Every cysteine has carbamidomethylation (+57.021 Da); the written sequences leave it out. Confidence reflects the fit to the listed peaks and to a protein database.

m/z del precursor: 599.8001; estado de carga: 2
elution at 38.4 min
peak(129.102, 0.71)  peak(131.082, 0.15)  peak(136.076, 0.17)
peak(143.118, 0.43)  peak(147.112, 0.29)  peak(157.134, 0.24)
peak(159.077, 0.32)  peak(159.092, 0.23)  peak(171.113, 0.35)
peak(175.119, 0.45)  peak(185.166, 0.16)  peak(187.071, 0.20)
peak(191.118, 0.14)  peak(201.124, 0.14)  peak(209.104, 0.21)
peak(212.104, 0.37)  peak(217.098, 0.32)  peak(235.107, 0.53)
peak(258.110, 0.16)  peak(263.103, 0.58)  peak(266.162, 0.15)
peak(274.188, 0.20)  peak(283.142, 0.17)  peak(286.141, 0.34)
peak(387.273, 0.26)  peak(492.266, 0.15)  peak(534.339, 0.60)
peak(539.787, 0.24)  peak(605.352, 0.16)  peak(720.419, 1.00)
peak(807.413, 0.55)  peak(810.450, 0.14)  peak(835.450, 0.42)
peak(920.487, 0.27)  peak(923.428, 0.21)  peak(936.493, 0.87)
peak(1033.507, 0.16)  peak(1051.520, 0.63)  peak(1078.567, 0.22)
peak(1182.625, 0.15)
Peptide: FDTDWFIVR (99%)
Modifications: none | Calculated monoisotopic mass: 1197.5819 Da | Precursor mass error: +3.2 ppm | Share of listed intensity explained: 45% | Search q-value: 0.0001 | Observed mass: 1197.586 Da
Ion assignments:
peak(129.102, 0.71)[unassigned]  peak(131.082, 0.15)[unassigned]  peak(136.076, 0.17)[unassigned]
peak(143.118, 0.43)[unassigned]  peak(147.112, 0.29)[unassigned]  peak(157.134, 0.24)[unassigned]
peak(159.077, 0.32)[unassigned]  peak(159.092, 0.23)[imm W]  peak(171.113, 0.35)[unassigned]
peak(175.119, 0.45)[y(1)]  peak(185.166, 0.16)[unassigned]  peak(187.071, 0.20)[unassigned]
peak(191.118, 0.14)[unassigned]  peak(201.124, 0.14)[unassigned]  peak(209.104, 0.21)[unassigned]
peak(212.104, 0.37)[unassigned]  peak(217.098, 0.32)[unassigned]  peak(235.107, 0.53)[a(2)]
peak(258.110, 0.16)[unassigned]  peak(263.103, 0.58)[b(2)]  peak(266.162, 0.15)[unassigned]
peak(274.188, 0.20)[y(2)]  peak(283.142, 0.17)[unassigned]  peak(286.141, 0.34)[unassigned]
peak(387.273, 0.26)[y(3)]  peak(492.266, 0.15)[unassigned]  peak(534.339, 0.60)[y(4)]
peak(539.787, 0.24)[unassigned]  peak(605.352, 0.16)[unassigned]  peak(720.419, 1.00)[y(5)]
peak(807.413, 0.55)[unassigned]  peak(810.450, 0.14)[unassigned]  peak(835.450, 0.42)[y(6)]
peak(920.487, 0.27)[unassigned]  peak(923.428, 0.21)[unassigned]  peak(936.493, 0.87)[y(7)]
peak(1033.507, 0.16)[y(8)-H2O]  peak(1051.520, 0.63)[y(8)]  peak(1078.567, 0.22)[unassigned]
peak(1182.625, 0.15)[unassigned]
Probable co-eluting peptide: VADALTNAVAHVDDMPNALSALSDLHAHK/5 at m/z 600.10, with 147.112 is y(1) | 171.113 is b(2) | 286.141 is b(3) | 492.266 is y(4) | 605.352 is y(5) | 807.413 is y(7) | 1078.567 is y(10)

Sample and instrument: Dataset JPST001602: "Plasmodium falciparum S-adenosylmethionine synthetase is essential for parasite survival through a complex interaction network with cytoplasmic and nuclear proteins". Sample conditions: organism: Plasmodium falciparum; strain: NF54; extract: streptavidin pull-down of biotinylated proteins; method: nanoLC-MS/MS Orbitrap Exploris 480 DDA positive mode. Protease for the digest: trypsin. MS2 fragmentation method: HCD.